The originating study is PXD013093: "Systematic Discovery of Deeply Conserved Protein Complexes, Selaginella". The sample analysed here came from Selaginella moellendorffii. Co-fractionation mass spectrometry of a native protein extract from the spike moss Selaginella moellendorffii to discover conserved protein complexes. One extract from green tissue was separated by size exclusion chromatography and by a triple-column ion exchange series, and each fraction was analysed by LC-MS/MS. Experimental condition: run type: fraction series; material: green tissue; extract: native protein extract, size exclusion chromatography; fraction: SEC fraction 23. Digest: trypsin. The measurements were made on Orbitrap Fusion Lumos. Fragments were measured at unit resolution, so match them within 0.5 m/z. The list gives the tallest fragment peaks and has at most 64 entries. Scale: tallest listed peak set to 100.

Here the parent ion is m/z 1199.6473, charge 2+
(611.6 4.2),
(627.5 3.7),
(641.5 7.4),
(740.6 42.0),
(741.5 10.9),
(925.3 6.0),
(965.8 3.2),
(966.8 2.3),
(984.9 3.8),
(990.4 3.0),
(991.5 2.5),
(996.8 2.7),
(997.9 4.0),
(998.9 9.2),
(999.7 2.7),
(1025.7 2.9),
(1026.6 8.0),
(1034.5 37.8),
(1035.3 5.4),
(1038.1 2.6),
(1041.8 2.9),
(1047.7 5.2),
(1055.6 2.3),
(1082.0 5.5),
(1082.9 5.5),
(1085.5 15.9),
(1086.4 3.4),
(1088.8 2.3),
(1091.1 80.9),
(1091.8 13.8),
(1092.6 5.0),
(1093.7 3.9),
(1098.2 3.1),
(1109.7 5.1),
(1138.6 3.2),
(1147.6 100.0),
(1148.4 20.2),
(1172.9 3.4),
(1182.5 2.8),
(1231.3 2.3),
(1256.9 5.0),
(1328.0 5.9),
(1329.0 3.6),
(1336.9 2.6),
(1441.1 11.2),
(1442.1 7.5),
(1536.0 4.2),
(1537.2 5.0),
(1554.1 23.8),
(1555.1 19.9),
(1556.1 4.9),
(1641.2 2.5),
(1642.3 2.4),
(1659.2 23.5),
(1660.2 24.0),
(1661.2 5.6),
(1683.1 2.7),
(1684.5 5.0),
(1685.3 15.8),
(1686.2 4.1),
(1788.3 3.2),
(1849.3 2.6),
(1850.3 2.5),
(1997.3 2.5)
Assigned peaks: b7 = 740.6 | y16 isotope = 1660.2 | y16 = 1659.2 | b7 isotope = 741.5 | b6 = 611.6
Putative IDs:
- VVEIVAEPGAQNQSIAELFALIS (0.90)
Formula: C108H176N26O35
From protein: NAD(P)-binding domain-containing protein (SELMODRAFT_83318, D8R145)
Residues: 236-258
Species: Selaginella moellendorffii
Stretches of unproven order: V1-A6, P8-S23